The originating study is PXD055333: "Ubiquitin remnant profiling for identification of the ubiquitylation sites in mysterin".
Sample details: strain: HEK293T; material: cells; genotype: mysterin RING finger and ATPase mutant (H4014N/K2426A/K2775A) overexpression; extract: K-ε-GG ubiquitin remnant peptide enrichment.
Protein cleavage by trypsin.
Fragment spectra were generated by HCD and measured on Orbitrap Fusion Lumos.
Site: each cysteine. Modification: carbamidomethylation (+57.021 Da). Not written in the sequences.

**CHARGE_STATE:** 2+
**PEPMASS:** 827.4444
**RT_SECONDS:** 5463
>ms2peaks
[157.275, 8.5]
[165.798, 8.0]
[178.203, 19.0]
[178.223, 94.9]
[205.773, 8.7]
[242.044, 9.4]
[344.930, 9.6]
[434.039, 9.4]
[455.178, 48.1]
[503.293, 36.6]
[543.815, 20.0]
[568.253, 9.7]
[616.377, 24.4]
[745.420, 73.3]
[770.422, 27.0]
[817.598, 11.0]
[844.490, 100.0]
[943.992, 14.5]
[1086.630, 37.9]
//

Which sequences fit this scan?
[-17.0265]-QLDDLK[+114.0429]VELSQLR
Conf.: firm

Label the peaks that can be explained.
503.293	y4
616.377	y5
745.420	y6
844.490	y7
1086.630	y8
543.815	y8++
455.178	b4
568.253	b5

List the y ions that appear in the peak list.
y4, y5, y6, y7 and y8.

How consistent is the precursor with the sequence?
The m/z calculates to 827.4440, so the error is +0.5 ppm.